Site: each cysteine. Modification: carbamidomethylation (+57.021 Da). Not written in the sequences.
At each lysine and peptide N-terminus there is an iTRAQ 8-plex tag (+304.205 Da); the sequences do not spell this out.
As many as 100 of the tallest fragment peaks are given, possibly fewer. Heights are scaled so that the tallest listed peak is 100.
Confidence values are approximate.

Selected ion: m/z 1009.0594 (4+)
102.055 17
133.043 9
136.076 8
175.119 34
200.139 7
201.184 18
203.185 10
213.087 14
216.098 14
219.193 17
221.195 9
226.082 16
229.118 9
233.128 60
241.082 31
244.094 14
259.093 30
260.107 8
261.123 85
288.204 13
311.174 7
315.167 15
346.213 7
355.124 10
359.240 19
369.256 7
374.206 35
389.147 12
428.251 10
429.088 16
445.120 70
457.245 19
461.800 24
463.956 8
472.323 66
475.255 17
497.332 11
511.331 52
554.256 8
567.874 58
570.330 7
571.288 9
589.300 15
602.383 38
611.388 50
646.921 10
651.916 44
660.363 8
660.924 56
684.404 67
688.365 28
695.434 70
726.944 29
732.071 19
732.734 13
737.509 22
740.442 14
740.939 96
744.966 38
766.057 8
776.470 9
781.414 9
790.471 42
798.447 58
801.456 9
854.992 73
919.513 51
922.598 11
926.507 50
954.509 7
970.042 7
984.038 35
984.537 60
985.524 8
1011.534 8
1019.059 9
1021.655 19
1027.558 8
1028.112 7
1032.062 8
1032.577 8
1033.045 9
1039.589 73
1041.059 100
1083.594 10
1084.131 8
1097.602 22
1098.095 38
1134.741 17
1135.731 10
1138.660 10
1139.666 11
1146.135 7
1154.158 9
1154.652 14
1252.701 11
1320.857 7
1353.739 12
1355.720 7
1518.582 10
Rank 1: KGQVLSVCVEEENIIPYITNVLQNPDLALR [99%]
Modified residues: only the fixed ones | Monoisotopic mass: 4032.2179 Da | Error: -2.3 ppm | Observed mass: 4032.208 Da
Matched peaks: 102.06 is E immonium, 133.04 is C(cam) immonium, 136.08 is Y immonium, 175.12 is y1, 213.09 is PD internal, 216.10 is TN internal, 226.08 is EN-H2O internal, 229.12 is VE internal, 233.13 is PY-CO internal, 241.08 is EE-H2O internal, 244.09 is EN internal, 259.09 is EE internal, 260.11 is VC internal, 261.12 is PY internal, 288.20 is y2, 315.17 is TNV internal, 359.24 is y3, 369.26 is b1++, 374.21 is IPY internal, 389.15 is CVE internal, 428.25 is QVLS internal, 461.80 is b3++, 472.32 is y4, 475.26 is PYIT internal, 511.33 is b4++, 567.87 is b5++, 570.33 is y5-NH3, 589.30 is PYITN internal, 602.38 is b6-H2O++, 611.39 is b6++, 651.92 is b7-H2O++, 660.92 is b7++, 684.40 is y6, 688.37 is PYITNV internal, 737.51 is b1, 740.94 is b8++, 781.41 is y7-NH3, 790.47 is b9++, 798.45 is y7, 854.99 is b10++, 919.51 is b11++, 922.60 is b3, 926.51 is y8, 984.04 is b12++, 984.54 is b12++ 13C, 1021.66 is b4, 1032.06 is b13-H2O++, 1032.58 is b13-H2O++ 13C, 1039.59 is y9, 1041.06 is b13++, 1097.60 is b14++, 1098.10 is b14++ 13C, 1134.74 is b5, 1135.73 is b5 13C, 1138.66 is y10, 1139.67 is y10 13C, 1154.16 is b15++, 1154.65 is b15++ 13C, 1252.70 is y11, 1320.86 is b7, 1353.74 is y12

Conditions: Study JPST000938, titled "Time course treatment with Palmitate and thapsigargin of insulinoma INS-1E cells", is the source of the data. Sample origin: Rattus rattus. Recorded for this sample: material: INS-1E insulinoma cells; strain: INS-1E. Cleavage enzyme: trypsin. Recorded with HCD fragmentation (instrument: LTQ Orbitrap Velos).